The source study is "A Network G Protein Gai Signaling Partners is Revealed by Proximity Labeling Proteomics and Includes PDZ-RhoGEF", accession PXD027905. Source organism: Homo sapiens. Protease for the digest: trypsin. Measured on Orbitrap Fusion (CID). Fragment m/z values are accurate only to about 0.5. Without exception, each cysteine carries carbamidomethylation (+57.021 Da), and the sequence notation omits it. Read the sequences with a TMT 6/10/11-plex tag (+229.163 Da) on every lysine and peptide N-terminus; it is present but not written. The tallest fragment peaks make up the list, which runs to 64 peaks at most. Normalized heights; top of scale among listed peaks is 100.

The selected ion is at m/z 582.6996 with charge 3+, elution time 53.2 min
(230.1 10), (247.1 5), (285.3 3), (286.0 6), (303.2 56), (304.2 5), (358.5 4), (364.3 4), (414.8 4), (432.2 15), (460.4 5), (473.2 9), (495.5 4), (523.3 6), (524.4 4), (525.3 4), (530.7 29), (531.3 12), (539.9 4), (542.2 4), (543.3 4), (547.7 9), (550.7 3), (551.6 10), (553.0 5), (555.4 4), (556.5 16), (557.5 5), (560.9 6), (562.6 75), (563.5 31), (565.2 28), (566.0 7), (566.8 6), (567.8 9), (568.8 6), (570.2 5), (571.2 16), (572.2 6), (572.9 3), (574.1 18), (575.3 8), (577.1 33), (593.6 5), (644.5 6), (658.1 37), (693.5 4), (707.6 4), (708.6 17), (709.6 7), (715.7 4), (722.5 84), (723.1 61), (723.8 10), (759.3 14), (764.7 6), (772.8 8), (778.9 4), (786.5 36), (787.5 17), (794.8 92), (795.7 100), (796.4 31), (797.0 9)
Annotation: 303.2 y2; 414.8 b4(2+); 432.2 y3; 577.1 precursor-H2O(3+); 644.5 b2; 658.1 b6(2+); 722.5 b7(2+); 786.5 b8(2+)
Plausible peptides:
1. KGALKEEQR | very high
Elemental formula: C68[13C]12H139N18[15N]3O21; Monoisotopic mass: 1745.0768 Da; Precursor error: +0.1 ppm; Explained intensity: 25%; Backbone bonds with an ion: 5 of 8; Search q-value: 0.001; From protein: U2 snRNP-associated SURP motif-containing protein (U2SURP, O15042); Observed mass: 1745.077 Da